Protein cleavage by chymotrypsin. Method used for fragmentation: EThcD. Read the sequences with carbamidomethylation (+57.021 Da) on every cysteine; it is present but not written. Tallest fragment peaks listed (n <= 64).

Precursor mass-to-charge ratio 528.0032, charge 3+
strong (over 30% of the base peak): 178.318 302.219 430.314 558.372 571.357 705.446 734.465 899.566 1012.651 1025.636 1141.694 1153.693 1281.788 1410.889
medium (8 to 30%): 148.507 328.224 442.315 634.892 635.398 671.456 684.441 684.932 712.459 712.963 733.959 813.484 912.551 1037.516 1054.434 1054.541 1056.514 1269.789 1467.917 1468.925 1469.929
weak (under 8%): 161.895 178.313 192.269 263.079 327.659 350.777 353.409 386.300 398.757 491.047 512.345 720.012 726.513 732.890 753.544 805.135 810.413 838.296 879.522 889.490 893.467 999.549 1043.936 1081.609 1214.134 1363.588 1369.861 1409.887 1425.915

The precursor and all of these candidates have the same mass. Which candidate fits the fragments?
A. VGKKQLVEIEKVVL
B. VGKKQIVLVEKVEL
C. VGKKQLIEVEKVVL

A: VGKKQLVEIEKVVL. Matching b, y, c and z ions: 24 for A, 16 for B and 21 for C.

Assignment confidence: 0.99
Peak annotations: [(1425.92, "y_12+"), (442.32, "z_4+"), (571.36, "z_5+ +E"), (684.44, "z_6+ +I"), (813.48, "z_7+ +E"), (912.55, "z_8+ +V"), (1025.64, "z_9+ +L"), (1153.69, "z_10+ +Q"), (1281.79, "z_11+ +K"), (1409.89, "z_12+ +K"), (705.45, "z_12++"), (733.96, "z_13++ +G"), (302.22, "c_3+ +VGK"), (430.31, "c_4+ +K"), (558.37, "c_5+ +Q"), (671.46, "c_6+ +L"), (899.57, "c_8+ +VE"), (1012.65, "c_9+ +I"), (1141.69, "c_10+ +E"), (1269.79, "c_11+ +K"), (635.40, "c_11++"), (684.93, "c_12++ +V"), (1467.92, "c_13+ +V"), (734.47, "c_13++"), (1410.89, "z_12+H+"), (1468.93, "c_13+ M+1"), (1469.93, "c_13+ M+2")]